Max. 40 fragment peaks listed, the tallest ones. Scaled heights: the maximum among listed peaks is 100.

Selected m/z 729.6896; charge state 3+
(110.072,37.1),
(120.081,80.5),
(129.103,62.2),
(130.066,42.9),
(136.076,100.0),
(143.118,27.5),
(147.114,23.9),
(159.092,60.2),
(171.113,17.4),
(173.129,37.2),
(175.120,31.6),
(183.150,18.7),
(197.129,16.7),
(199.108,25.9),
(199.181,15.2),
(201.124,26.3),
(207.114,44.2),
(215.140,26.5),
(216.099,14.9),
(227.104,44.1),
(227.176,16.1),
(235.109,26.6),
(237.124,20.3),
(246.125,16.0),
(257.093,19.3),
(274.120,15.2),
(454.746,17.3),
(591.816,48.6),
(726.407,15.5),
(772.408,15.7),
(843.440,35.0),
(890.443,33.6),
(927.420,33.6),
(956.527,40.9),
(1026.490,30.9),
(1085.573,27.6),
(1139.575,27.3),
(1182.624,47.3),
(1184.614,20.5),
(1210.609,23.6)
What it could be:
* YASIEEVNAALVDLEEHER | 0.90
PTMs: none | Chemical formula: C94H147N25O35 | Calculated mass: 2186.0491 Da | Mass error: -1.0 ppm | Bond coverage: 6 of 18 | Neutral mass: 2186.047 Da | Residues whose order the peaks leave open: Y1-A2, S3-A9, D13-E18
Fragment assignments: immonium Y 136.076 | a2 207.114 | immonium H 110.072 | y7 927.420 | y1 175.120 | y8 1026.490 | y9 1139.575 | b2 235.109 | y10 1210.609

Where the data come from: Digest: trypsin. The data were collected using HCD fragmentation.